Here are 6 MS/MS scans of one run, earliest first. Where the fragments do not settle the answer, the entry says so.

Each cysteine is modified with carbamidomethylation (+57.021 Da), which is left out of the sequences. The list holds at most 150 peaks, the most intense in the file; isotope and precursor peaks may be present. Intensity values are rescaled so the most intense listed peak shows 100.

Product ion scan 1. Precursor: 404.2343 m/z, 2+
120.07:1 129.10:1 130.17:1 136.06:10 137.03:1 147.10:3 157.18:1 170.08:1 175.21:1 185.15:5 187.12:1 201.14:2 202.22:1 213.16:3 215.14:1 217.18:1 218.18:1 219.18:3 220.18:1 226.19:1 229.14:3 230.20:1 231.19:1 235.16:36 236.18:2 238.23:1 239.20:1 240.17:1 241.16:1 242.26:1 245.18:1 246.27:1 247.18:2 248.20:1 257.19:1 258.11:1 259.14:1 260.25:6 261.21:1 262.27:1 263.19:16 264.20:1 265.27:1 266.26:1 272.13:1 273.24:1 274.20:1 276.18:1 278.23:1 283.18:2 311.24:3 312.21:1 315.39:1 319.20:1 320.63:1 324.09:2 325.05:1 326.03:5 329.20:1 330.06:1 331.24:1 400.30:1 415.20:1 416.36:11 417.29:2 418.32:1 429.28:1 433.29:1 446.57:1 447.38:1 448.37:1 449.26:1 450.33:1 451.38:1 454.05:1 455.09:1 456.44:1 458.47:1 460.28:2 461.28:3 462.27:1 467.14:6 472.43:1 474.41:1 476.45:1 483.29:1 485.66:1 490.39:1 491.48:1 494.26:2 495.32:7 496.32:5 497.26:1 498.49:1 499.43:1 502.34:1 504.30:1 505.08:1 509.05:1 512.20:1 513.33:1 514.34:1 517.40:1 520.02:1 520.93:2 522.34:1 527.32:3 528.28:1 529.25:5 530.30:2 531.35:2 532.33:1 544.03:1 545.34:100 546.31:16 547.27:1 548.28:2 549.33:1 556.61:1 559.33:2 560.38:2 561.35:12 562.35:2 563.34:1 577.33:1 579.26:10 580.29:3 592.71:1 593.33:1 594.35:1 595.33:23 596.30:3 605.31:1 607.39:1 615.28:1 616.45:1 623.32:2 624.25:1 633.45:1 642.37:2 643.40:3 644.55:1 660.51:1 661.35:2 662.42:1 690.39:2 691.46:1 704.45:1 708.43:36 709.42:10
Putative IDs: {"VYEGVLK": "85%"}
Monoisotopic mass: 806.4538 Da
Fragment annotation: imm. Y (136.06) | y1 (147.10) | a2 (235.16) | y2 (260.25) | b2 (263.19) | y4 (416.36) | y4 iso1 (417.29) | y5-H2O (527.32) | y5-H2O iso1 (528.28) | y5 (545.34) | y5 iso1 (546.31) | b6-H2O (643.40) | b6-H2O iso1 (644.55) | b6 (661.35) | b6 iso1 (662.42) | y6 (708.43) | y6 iso1 (709.42)

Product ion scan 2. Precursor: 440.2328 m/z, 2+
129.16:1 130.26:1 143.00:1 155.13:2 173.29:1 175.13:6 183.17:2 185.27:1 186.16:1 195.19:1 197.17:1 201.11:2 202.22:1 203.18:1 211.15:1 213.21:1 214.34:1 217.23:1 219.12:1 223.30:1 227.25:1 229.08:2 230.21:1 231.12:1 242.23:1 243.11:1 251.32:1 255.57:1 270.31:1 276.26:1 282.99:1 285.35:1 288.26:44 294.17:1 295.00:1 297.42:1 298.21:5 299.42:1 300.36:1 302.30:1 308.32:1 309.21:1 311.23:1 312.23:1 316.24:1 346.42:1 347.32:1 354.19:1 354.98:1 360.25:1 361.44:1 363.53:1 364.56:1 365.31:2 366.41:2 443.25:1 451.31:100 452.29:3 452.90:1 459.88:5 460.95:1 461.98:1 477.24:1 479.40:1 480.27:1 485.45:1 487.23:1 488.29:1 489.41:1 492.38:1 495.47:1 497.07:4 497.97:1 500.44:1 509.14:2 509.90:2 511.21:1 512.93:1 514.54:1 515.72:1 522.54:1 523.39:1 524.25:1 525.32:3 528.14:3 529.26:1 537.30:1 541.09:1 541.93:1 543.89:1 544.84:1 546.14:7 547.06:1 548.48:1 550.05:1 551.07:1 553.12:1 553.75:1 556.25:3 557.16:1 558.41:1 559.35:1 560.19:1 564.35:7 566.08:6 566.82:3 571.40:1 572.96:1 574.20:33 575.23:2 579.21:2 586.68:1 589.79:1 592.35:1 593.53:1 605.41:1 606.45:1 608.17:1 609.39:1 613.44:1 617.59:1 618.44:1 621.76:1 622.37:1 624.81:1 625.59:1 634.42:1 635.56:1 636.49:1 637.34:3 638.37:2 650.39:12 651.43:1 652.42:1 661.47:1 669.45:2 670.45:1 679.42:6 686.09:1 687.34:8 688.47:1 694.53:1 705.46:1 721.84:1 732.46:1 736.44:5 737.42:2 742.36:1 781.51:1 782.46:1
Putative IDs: {"EADLYLR": "85%"}
Monoisotopic mass: 878.4498 Da
Fragment annotation: y1 (175.13) | b2-H2O (183.17) | y2 (288.26) | b3-H2O (298.21) | y3 (451.31) | y3 iso1 (452.29) | y4 (564.35) | b5-H2O (574.20) | b5-H2O iso1 (575.23) | y5 (679.42) | b6-H2O (687.34) | b6-H2O iso1 (688.47)

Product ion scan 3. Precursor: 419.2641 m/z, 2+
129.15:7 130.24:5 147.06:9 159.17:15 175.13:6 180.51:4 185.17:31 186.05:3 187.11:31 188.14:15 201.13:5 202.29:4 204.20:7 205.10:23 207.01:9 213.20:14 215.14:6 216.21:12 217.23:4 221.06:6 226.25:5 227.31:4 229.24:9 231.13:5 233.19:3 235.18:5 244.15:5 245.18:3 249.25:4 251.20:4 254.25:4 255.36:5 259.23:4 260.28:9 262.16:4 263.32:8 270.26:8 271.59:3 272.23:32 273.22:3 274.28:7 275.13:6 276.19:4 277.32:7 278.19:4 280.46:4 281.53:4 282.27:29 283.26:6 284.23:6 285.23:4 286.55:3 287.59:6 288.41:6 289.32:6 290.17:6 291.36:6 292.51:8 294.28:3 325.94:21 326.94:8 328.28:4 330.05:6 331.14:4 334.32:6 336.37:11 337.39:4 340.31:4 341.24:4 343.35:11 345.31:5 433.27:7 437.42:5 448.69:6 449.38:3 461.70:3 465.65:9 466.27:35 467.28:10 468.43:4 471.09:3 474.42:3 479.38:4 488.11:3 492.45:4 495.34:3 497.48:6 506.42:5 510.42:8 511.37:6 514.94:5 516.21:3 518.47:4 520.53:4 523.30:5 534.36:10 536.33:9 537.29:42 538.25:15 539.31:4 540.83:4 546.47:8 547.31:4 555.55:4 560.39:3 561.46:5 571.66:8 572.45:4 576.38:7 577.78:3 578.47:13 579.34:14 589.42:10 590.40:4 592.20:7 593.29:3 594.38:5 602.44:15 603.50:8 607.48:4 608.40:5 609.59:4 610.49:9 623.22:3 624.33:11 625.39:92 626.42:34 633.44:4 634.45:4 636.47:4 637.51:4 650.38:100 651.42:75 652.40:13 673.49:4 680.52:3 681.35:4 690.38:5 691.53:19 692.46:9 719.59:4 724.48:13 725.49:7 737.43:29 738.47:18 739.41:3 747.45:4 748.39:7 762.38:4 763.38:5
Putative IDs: {"VIDHLIK": "60%", "VLLDLHK": "5%"}
Another sequence also explains some of the peaks.
Fragment annotation (top candidate): y1 (147.06) | a2 (185.17) | b2 (213.20) | y2 (260.28) | b3 (328.28) | b5-H2O (560.39) | b5 (578.47) | y5 (625.39) | y5 iso1 (626.42) | b6 (691.53) | b6 iso1 (692.46) | y6 (738.47) | y6 iso1 (739.41)

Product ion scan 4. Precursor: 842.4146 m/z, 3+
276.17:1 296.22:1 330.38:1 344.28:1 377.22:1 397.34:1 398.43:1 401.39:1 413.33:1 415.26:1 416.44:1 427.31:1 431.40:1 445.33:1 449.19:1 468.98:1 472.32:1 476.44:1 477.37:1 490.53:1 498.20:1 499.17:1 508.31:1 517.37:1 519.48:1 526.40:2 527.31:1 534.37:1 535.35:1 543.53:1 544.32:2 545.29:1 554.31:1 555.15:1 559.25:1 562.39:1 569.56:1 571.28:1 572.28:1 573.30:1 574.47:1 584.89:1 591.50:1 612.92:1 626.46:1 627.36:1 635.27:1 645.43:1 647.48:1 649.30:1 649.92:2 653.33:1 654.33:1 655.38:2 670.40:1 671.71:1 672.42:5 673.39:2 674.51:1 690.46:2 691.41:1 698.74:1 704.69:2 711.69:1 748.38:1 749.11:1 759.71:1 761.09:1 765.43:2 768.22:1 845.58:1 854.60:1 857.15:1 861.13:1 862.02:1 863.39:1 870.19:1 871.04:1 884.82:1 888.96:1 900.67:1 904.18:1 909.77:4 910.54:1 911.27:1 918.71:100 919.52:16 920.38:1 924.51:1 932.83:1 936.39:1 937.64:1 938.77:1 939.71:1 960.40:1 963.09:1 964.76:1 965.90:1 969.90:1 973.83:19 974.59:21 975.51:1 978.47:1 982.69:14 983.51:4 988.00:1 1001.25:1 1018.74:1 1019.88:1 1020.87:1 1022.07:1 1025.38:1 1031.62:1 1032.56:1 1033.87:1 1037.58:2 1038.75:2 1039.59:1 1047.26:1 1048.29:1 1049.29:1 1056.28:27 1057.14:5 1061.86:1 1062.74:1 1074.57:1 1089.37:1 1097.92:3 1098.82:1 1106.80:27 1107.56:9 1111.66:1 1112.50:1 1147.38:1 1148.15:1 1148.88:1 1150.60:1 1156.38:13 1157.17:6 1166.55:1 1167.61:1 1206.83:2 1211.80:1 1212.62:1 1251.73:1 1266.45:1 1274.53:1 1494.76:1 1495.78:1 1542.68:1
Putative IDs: unknown

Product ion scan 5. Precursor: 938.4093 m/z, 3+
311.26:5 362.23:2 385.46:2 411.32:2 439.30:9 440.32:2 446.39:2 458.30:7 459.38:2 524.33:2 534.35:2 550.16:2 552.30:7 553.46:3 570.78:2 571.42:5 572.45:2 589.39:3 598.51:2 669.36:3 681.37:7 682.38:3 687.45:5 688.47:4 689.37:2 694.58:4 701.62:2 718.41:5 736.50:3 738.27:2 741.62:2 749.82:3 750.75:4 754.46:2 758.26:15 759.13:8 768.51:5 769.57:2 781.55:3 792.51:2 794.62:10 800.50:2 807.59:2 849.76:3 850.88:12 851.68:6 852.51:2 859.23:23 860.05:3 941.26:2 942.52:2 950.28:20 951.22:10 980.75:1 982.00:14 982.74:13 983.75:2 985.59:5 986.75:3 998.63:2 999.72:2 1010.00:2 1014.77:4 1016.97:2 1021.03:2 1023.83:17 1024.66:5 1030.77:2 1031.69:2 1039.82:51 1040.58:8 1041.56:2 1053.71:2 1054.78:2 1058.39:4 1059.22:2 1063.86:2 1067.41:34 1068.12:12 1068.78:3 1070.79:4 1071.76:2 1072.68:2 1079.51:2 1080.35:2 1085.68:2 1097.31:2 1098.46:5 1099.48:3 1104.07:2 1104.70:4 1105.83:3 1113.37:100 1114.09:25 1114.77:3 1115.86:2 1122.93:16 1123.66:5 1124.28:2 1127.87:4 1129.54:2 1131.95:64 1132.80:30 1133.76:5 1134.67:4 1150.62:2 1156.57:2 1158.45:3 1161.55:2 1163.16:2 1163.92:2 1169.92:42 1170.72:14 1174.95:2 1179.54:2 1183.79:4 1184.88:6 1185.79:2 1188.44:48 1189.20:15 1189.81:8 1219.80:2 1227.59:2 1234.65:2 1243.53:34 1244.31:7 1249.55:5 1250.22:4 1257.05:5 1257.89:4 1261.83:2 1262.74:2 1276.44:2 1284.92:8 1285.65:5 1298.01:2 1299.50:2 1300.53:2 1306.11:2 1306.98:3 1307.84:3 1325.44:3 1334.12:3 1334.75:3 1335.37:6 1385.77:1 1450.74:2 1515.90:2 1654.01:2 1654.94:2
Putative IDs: not identified

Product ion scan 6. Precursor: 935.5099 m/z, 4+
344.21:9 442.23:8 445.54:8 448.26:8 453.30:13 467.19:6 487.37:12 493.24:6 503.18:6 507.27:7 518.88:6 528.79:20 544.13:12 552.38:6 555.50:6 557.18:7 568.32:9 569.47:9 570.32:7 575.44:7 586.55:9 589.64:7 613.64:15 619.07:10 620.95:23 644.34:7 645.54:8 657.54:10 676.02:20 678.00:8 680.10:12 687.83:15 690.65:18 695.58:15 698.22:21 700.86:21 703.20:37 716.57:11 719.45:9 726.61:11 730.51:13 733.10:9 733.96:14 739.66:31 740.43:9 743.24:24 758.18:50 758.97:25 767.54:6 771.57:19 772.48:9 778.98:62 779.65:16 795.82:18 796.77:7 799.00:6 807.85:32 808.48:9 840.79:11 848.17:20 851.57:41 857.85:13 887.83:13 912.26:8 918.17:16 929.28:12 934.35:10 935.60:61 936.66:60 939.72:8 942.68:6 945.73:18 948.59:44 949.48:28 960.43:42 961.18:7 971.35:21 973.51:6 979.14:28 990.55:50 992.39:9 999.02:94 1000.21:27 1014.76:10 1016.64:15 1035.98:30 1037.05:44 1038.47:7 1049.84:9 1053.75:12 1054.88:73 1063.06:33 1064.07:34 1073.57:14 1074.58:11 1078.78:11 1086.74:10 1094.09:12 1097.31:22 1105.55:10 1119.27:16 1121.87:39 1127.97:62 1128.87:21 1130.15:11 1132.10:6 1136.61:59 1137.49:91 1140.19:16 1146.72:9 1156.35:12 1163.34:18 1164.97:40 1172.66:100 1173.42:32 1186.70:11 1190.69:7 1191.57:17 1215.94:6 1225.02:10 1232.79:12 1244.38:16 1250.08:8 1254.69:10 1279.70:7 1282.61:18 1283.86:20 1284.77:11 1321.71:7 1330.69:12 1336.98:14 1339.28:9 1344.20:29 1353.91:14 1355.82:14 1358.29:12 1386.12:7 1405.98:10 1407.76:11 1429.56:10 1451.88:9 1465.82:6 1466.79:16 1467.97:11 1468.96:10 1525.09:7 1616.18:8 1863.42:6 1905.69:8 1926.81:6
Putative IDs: unknown

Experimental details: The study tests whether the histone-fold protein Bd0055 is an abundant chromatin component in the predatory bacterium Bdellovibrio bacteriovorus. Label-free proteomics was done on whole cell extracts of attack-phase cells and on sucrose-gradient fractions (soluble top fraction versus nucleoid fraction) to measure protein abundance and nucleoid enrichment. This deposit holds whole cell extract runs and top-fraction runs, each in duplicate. Recorded for this sample: organism: Bdellovibrio bacteriovorus; material: cells; extract: sucrose gradient top fraction (soluble cytosolic proteins); method: LTQ Orbitrap Velos, CID, 120 min stepped gradient. The protein sample was treated with trypsin for digestion. How were the ions fragmented? By CID. Expect fragment mass errors of up to 0.5 m/z.